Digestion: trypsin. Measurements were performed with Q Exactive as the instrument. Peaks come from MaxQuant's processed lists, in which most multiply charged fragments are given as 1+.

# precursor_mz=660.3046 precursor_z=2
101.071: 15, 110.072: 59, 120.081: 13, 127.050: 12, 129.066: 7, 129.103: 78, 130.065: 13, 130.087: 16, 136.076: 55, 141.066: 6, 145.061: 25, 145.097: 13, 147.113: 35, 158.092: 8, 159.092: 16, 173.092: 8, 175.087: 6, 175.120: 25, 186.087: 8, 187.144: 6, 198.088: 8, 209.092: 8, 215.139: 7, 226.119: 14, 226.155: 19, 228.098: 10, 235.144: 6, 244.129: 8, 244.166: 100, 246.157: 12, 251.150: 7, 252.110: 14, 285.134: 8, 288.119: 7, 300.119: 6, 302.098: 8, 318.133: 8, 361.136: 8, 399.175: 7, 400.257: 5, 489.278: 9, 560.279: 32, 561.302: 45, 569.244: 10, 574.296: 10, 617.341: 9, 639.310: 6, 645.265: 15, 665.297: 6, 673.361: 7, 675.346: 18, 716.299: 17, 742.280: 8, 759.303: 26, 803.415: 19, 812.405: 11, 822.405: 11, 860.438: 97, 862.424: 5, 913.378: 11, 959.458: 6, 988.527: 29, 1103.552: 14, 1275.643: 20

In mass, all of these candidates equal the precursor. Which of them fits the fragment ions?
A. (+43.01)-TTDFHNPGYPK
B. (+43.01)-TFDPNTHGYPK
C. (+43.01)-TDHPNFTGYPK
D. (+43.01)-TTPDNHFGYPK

A

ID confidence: good
Interpreted peaks:
y2 244.17
y1-H2O 129.10
immonium H 110.07
immonium Y 136.08
y5 561.30
y1 147.11
b6 759.30
b1 145.06
y2-H2O 226.16
y6 675.35
y1-NH3 130.09
b5 645.27
internal HN 252.11
immonium F 120.08
y7 812.41
b8 913.38
b2-H2O 228.10
b3 361.14
b6-NH3 742.28
internal FH 285.13
internal FHN 399.18